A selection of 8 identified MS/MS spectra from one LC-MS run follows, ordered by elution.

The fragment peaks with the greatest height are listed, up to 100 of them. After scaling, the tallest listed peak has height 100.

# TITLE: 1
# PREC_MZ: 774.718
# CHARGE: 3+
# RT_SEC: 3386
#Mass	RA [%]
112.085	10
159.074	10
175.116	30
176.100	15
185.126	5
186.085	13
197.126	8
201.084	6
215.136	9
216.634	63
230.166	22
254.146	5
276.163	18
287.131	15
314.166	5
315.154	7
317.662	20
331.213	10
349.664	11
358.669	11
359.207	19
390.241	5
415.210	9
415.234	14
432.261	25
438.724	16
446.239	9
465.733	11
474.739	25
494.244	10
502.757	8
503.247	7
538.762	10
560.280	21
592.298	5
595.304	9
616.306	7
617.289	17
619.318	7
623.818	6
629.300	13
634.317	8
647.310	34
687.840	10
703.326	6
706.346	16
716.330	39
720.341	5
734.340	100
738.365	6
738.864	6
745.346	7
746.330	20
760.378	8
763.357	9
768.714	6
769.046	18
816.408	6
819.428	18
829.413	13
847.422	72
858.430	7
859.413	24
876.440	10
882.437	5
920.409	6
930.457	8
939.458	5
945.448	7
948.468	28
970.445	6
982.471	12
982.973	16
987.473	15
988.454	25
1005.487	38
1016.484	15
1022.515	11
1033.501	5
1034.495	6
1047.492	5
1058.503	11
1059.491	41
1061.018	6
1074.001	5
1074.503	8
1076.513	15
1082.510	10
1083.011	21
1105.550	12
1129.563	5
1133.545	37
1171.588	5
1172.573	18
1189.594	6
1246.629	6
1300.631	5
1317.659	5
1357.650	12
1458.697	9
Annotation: {"175.116": "y1", "276.163": "y2", "432.261": "y3", "216.634": "y3^2+", "634.317": "y5", "317.662": "y5^2+", "763.357": "y6", "876.440": "y7", "438.724": "y7^2+", "503.247": "y8^2+", "1076.513": "y9", "538.762": "y9^2+", "1189.594": "y10", "595.304": "y10^2+", "687.840": "y12^2+", "738.365": "y13^2+", "982.471": "y18^2+", "359.207": "b1", "446.239": "b2", "560.280": "b3", "647.310": "b4", "734.340": "b5", "847.422": "b6", "948.468": "b7", "1005.487": "b8", "1133.545": "b9", "1246.629": "b10", "1317.659": "b11", "415.234": "y3-NH3", "616.306": "y5-H2O", "617.289": "y5-NH3", "745.346": "y6-H2O", "746.330": "y6-NH3", "858.430": "y7-H2O", "859.413": "y7-NH3", "987.473": "y8-H2O", "988.454": "y8-NH3", "494.244": "y8-H2O^2+", "1058.503": "y9-H2O", "1059.491": "y9-NH3", "1171.588": "y10-H2O", "1172.573": "y10-NH3", "1300.631": "y11-NH3", "1357.650": "y12-NH3", "1458.697": "y13-NH3", "629.300": "b4-H2O", "716.330": "b5-H2O", "829.413": "b6-H2O", "930.457": "b7-H2O", "331.213": "a1", "619.318": "a4", "706.346": "a5", "819.428": "a6", "1105.550": "a9", "768.714": "precursor-H2O^3+", "769.046": "precursor-NH3^3+", "159.074": "TG internal", "185.126": "LA internal", "186.085": "GQ internal", "197.126": "LT-H2O internal", "201.084": "AE internal", "215.136": "LT internal", "287.131": "TGQ internal", "314.166": "LAE internal", "112.085": "Imm-R-NH3", "230.166": "whole tag", "738.864": "y13^2+ 13C", "982.973": "y18^2+ 13C"}
Sequence: [+229.1629]-ESNSSLTGQLAELESDRTR (confidence 99%)

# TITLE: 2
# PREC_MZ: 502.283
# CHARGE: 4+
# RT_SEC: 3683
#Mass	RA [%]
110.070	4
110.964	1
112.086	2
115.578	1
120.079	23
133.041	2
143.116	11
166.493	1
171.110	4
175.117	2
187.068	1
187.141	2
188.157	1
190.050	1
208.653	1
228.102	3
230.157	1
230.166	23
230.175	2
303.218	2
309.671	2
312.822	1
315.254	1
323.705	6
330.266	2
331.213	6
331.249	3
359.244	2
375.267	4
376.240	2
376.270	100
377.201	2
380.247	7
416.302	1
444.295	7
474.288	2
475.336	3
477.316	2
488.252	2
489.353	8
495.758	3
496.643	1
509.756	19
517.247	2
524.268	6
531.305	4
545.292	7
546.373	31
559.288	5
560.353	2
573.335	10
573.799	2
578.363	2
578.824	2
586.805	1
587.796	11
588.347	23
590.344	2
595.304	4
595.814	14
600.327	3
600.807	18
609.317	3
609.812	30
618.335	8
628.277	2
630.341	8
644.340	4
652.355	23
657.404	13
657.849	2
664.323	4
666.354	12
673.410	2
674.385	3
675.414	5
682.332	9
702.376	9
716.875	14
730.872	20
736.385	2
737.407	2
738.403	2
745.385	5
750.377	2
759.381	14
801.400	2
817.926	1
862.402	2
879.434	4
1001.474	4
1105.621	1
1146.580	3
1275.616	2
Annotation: {"376.270": "y1", "489.353": "y2", "546.373": "y3", "675.414": "y4", "331.213": "b1", "444.295": "b2", "573.335": "b3", "702.376": "b4", "862.402": "b5", "509.756": "b6^2+", "559.288": "b7^2+", "609.812": "b8^2+", "666.354": "b9^2+", "730.872": "b10^2+", "759.381": "b11^2+", "359.244": "y1-NH3", "657.404": "y4-H2O", "1001.474": "b6-NH3", "600.807": "b8-H2O^2+", "750.377": "b11-H2O^2+", "303.218": "a1", "416.302": "a2", "674.385": "a4", "143.116": "GL-CO internal", "171.110": "GL internal", "187.068": "EG internal", "517.247": "C[+57.0215]RVT internal", "112.086": "Imm-R-NH3", "133.041": "Imm-C(cam)", "230.166": "whole tag"}
Sequence: [+229.1629]-TLEEC[+57.0215]RVTLEGLK[+229.1629] (confidence 99%)

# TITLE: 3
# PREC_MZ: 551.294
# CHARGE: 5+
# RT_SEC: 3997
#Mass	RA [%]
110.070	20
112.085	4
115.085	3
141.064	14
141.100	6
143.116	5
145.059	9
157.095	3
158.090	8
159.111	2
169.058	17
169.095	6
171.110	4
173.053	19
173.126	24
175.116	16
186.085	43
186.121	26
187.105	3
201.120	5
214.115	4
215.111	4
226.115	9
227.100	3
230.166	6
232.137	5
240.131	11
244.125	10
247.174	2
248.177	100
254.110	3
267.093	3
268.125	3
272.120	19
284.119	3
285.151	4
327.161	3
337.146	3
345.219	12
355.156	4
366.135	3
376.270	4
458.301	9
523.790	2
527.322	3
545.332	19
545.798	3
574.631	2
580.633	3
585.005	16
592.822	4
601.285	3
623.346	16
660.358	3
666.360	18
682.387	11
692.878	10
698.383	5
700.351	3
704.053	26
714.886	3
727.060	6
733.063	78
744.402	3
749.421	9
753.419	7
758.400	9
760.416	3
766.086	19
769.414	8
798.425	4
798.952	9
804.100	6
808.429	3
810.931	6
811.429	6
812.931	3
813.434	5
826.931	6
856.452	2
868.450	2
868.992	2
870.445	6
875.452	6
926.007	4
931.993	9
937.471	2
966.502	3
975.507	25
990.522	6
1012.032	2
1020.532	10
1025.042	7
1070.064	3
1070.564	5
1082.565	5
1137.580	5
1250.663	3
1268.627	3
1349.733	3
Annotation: {"175.116": "y1", "232.137": "y2", "345.219": "y3", "458.301": "y4", "545.332": "y5", "682.387": "y6", "811.429": "y7", "868.450": "y8", "158.090": "y1-NH3", "215.111": "y2-NH3", "527.322": "y5-H2O", "937.471": "y9-H2O", "1137.580": "y11-H2O", "1250.663": "y12-H2O", "1349.733": "y13-H2O", "753.419": "y14-H2O^2+", "810.931": "y15-H2O^2+", "875.452": "y16-H2O^2+", "931.993": "y17-H2O^2+", "975.507": "y18-H2O^2+", "1025.042": "y19-H2O^2+", "1082.565": "y20-NH3^2+", "285.151": "VAN internal", "110.070": "Imm-H", "112.085": "Imm-R-NH3", "230.166": "whole tag"}
Sequence: [+229.1629]-DGVANVSIEDRVISLSGEHSIIGR (confidence 90%)

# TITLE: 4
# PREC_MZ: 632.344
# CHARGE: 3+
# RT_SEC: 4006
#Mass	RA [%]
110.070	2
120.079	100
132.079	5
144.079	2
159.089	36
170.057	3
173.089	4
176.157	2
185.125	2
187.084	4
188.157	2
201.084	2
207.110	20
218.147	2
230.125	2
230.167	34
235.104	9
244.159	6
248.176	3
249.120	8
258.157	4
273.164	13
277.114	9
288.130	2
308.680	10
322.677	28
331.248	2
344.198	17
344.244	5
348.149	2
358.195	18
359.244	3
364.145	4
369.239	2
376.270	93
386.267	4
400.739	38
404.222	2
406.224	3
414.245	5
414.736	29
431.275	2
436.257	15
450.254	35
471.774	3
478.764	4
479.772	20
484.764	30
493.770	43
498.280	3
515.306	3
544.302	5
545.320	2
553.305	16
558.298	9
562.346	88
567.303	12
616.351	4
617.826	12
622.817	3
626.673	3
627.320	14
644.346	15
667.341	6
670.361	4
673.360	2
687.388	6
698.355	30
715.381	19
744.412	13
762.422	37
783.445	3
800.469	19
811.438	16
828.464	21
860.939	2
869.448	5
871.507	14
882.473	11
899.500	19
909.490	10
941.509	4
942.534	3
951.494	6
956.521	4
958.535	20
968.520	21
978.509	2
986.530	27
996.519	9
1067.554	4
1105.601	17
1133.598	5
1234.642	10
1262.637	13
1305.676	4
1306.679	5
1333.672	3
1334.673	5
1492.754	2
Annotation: {"376.270": "y1", "562.346": "y2", "762.422": "y4", "909.490": "y5", "996.519": "y6", "1067.554": "y7", "386.267": "b1", "515.306": "b2", "258.157": "b2^2+", "644.346": "b3", "322.677": "b3^2+", "715.381": "b4", "358.195": "b4^2+", "828.464": "b5", "414.736": "b5^2+", "899.500": "b6", "450.254": "b6^2+", "986.530": "b7", "493.770": "b7^2+", "1133.598": "b8", "567.303": "b8^2+", "1262.637": "b9", "1333.672": "b10", "667.341": "b10^2+", "359.244": "y1-NH3", "545.320": "y2-NH3", "273.164": "y2-NH3^2+", "308.680": "y3-NH3^2+", "744.412": "y4-H2O", "978.509": "y6-H2O", "1234.642": "y9-NH3", "617.826": "y9-NH3^2+", "498.280": "b2-NH3", "627.320": "b3-NH3", "698.355": "b4-NH3", "811.438": "b5-NH3", "406.224": "b5-NH3^2+", "882.473": "b6-NH3", "968.520": "b7-H2O", "484.764": "b7-H2O^2+", "558.298": "b8-H2O^2+", "622.817": "b9-H2O^2+", "616.351": "a3", "687.388": "a4", "800.469": "a5", "871.507": "a6", "958.535": "a7", "1105.601": "a8", "1305.676": "a10", "626.673": "precursor-NH3^3+", "173.089": "EA-CO internal", "185.125": "AL internal", "201.084": "EA internal", "207.110": "SF-CO internal", "235.104": "SF internal", "249.120": "FE-CO internal", "277.114": "FE internal", "348.149": "FEA internal", "364.145": "SFE internal", "120.079": "Imm-F", "159.089": "Imm-W", "230.167": "whole tag", "1306.679": "a10 13C", "1334.673": "b10 13C"}
Sequence: [+229.1629]-REEALASFEAWK[+229.1629] (confidence 99%)

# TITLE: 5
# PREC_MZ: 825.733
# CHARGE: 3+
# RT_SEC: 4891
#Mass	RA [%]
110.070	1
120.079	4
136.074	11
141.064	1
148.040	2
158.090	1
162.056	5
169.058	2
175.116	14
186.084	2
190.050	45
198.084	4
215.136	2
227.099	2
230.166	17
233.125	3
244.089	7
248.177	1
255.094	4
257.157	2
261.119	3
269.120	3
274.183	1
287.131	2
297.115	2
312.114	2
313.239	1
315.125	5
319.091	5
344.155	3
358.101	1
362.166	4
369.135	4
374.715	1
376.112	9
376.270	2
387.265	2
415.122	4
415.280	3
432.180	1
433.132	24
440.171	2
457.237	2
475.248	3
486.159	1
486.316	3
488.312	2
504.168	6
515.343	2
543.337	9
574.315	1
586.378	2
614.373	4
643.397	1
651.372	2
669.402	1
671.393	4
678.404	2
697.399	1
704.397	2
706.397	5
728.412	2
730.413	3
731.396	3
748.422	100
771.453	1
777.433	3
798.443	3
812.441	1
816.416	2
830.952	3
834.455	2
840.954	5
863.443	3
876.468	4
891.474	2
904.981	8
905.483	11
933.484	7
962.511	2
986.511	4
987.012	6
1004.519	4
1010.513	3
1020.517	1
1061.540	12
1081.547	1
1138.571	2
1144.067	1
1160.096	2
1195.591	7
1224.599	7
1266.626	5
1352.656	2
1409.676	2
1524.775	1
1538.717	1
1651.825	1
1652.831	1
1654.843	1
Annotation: {"175.116": "y1", "274.183": "y2", "387.265": "y3", "488.312": "y4", "651.372": "y5", "748.422": "y6", "374.715": "y6^2+", "863.443": "y7", "1010.513": "y8", "1081.547": "y9", "1138.571": "y10", "1195.591": "y11", "1266.626": "y12", "812.441": "y13^2+", "840.954": "y14^2+", "876.468": "y15^2+", "904.981": "y16^2+", "986.511": "y17^2+", "190.050": "b1", "319.091": "b2", "376.112": "b3", "433.132": "b4", "504.168": "b5", "158.090": "y1-NH3", "257.157": "y2-NH3", "730.413": "y6-H2O", "731.396": "y6-NH3", "255.094": "b2-CH4SO", "312.114": "b3-CH4SO", "358.101": "b3-H2O", "369.135": "b4-CH4SO", "415.122": "b4-H2O", "440.171": "b5-CH4SO", "486.159": "b5-H2O", "162.056": "a1", "186.084": "GGA internal", "215.136": "TL internal", "233.125": "PY-CO internal", "244.089": "EGG internal", "261.119": "PY internal", "315.125": "EGGA internal", "344.155": "PYT-H2O internal", "362.166": "PYT internal", "415.280": "GK[+229.1629] internal", "475.248": "PYTL internal", "486.316": "AGK[+229.1629] internal", "543.337": "GAGK[+229.1629] internal", "574.315": "PYTLV internal", "120.079": "Imm-F", "136.074": "Imm-Y", "230.166": "whole tag", "905.483": "y16^2+ 13C", "987.012": "y17^2+ 13C"}
Sequence: [+42.0106]-M[+15.9949]EGGAYGAGK[+229.1629]AGGAFDPYTLVR (confidence 99%)

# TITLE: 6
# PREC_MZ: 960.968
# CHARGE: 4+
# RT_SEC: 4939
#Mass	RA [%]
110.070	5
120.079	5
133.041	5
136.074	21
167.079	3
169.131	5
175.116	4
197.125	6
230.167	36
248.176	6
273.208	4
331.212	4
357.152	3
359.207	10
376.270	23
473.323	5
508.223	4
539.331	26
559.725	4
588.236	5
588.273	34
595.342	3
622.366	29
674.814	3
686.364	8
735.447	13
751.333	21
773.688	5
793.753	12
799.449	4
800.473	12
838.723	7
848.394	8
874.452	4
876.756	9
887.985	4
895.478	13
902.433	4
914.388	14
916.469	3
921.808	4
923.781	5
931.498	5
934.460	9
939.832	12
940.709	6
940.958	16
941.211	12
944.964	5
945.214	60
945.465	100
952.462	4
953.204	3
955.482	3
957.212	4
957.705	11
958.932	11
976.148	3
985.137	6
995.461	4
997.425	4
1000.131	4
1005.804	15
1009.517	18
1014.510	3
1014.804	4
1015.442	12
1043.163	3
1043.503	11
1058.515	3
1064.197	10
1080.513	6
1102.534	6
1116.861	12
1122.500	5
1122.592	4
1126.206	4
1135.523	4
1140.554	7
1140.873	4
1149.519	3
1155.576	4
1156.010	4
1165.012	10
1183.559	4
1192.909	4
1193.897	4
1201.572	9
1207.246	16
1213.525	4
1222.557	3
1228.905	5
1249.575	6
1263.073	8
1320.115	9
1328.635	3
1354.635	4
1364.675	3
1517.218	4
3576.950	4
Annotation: {"376.270": "y1", "539.331": "y2", "686.364": "y3", "799.449": "y4", "359.207": "b1", "588.273": "b3", "751.333": "b4", "914.388": "b5", "1015.442": "b6", "958.932": "b14^2+", "1014.804": "b24^3+", "622.366": "y3-CH4SO", "735.447": "y4-CH4SO", "895.478": "y5-CH4SO", "1009.517": "y6-CH4SO", "997.425": "b6-H2O", "1165.012": "b18-NH3^2+", "1263.073": "b20-NH3^2+", "331.212": "a1", "944.964": "precursor-CH4SO^4+", "120.079": "Imm-F", "133.041": "Imm-C(cam)", "136.074": "Imm-Y", "230.167": "whole tag"}
Sequence: [+229.1629]-ENDYYTPTGEFRVDREGSPVLLNC[+57.0215]LM[+15.9949]YK[+229.1629] (confidence 90%)

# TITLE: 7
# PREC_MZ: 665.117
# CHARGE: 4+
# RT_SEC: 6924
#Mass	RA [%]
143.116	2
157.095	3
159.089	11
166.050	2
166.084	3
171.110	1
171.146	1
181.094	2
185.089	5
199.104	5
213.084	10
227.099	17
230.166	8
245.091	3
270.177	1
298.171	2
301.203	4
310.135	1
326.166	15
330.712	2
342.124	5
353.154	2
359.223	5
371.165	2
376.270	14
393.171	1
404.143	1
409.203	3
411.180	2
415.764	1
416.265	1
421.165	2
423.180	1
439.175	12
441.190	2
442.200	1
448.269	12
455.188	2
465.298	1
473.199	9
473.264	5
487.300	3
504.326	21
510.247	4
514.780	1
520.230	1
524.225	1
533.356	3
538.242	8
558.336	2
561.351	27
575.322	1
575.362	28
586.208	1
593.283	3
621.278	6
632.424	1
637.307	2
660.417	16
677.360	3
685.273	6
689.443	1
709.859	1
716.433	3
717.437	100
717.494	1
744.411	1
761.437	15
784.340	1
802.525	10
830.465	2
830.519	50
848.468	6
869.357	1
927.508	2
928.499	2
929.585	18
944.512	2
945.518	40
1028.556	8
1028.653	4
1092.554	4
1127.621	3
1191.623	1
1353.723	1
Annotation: {"376.270": "y1", "504.326": "y2", "575.362": "y3", "761.437": "y4", "848.468": "y5", "945.518": "y6", "473.264": "y6^2+", "1092.554": "y7", "1191.623": "y8", "301.203": "b1", "448.269": "b2", "561.351": "b3", "660.417": "b4", "717.437": "b5", "830.519": "b6", "929.585": "b7", "1028.653": "b8", "487.300": "y2-NH3", "558.336": "y3-NH3", "744.411": "y4-NH3", "830.465": "y5-H2O", "927.508": "y6-H2O", "928.499": "y6-NH3", "1028.556": "y7-CH4SO", "1127.621": "y8-CH4SO", "533.356": "a3", "632.424": "a4", "689.443": "a5", "802.525": "a6", "143.116": "GI-CO internal", "157.095": "VG internal", "171.110": "GI internal", "185.089": "PS internal", "199.104": "PE-CO internal", "213.084": "PD internal", "227.099": "PE internal", "245.091": "M[+15.9949]P internal", "270.177": "LVG internal", "310.135": "PDP internal", "326.166": "PEV internal", "342.124": "DPE internal", "353.154": "PSW-H2O internal", "371.165": "PSW internal", "409.203": "VPDP internal", "439.175": "PDPE internal", "441.190": "DPEV internal", "442.200": "PSWA internal", "473.199": "PEVM[+15.9949] internal", "538.242": "PDPEV internal", "685.273": "PDPEVM[+15.9949] internal", "159.089": "Imm-W", "230.166": "whole tag"}
Sequence: [+229.1629]-AFLVGIVVPDPEVM[+15.9949]PSWAQK[+229.1629] (confidence 99%)

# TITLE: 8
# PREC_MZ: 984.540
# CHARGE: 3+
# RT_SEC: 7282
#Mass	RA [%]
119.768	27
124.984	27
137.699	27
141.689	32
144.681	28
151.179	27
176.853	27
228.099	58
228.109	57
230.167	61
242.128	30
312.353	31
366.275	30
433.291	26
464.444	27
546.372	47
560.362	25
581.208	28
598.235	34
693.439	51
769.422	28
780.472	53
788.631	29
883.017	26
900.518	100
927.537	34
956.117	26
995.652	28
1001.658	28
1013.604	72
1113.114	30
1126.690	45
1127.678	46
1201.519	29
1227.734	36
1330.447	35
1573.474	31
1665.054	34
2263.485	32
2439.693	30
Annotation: {"433.291": "y2", "546.372": "y3", "693.439": "y4", "780.472": "y5", "927.537": "y6", "900.518": "b7", "1013.604": "b8", "1126.690": "b9", "1227.734": "b10", "769.422": "b6-H2O", "598.235": "PQENE internal", "230.167": "whole tag"}
Sequence: [+229.1629]-VTNVGSLLLTPQENESLFSFLGK[+229.1629] (confidence 90%)

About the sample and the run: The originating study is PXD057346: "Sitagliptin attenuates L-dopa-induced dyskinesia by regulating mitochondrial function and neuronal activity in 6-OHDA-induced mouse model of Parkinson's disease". Origin (species): Mus musculus. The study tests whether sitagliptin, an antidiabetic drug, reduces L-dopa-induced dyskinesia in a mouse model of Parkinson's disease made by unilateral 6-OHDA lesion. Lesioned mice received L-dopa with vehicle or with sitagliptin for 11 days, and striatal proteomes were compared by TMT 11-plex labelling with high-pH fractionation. Sample details: run type: fraction series; material: striatum; mixed conditions: vehicle + L-dopa and sitagliptin + L-dopa; fraction: fraction 01. Enzymatic digestion was performed using trypsin. Mass spectrometer: Orbitrap Exploris 240. Fragmentation method: HCD.